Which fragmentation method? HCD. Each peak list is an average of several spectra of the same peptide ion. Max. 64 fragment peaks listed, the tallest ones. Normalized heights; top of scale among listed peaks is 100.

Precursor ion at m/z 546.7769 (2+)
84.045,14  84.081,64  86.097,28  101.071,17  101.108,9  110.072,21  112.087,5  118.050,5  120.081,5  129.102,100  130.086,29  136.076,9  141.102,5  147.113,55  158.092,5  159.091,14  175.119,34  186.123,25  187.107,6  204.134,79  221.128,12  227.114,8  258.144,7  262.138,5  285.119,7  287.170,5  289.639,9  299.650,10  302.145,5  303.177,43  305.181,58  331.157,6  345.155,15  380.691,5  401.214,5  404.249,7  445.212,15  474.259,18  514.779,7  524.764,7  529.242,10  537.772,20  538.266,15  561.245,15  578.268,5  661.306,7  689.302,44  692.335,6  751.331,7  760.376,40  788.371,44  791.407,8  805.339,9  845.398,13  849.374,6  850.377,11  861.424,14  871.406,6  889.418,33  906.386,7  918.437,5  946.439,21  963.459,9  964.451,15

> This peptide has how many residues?
9 amino acid residues.

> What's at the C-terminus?
K (lysine).

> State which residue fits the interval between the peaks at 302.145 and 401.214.
The gap equals 99.069 and corresponds to valine (V), which has a residue mass of 99.068.

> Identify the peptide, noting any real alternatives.
1. (cm)-SRVC(cam)QVTGK [0.99]

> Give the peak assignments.
147.113 -> y1, 204.134 -> y2, 305.181 -> y3, 404.249 -> y4, 692.335 -> y6, 791.407 -> y7, 474.259 -> y8++, 302.145 -> b2, 401.214 -> b3, 561.245 -> b4, 689.302 -> b5, 345.155 -> b5++, 788.371 -> b6, 889.418 -> b7, 445.212 -> b7++, 946.439 -> b8, 129.102 -> y1-H2O, 130.086 -> y1-NH3, 186.123 -> y2-H2O, 187.107 -> y2-NH3, 287.170 -> y3-H2O, 258.144 -> y5-NH3++, 285.119 -> b2-NH3, 871.406 -> b7-H2O, 118.050 -> a1, 661.306 -> a5, 760.376 -> a6, 861.424 -> a7, 918.437 -> a8, 537.772 -> prec-H2O++, 538.266 -> prec-NH3++, 84.045 -> Imm-Q-NH3, 84.081 -> Imm-K-NH3, 101.071 -> Imm-Q, 101.108 -> Imm-K, 112.087 -> Imm-R-NH3

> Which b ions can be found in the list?
b2, b3, b4, b5, b6, b7 and b8.

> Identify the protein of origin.
Large ribosomal subunit protein bL28 (rpmB, P0A7M2), residues 2 to 10.

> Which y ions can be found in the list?
y1, y2, y3, y4, y6, y7 and y8.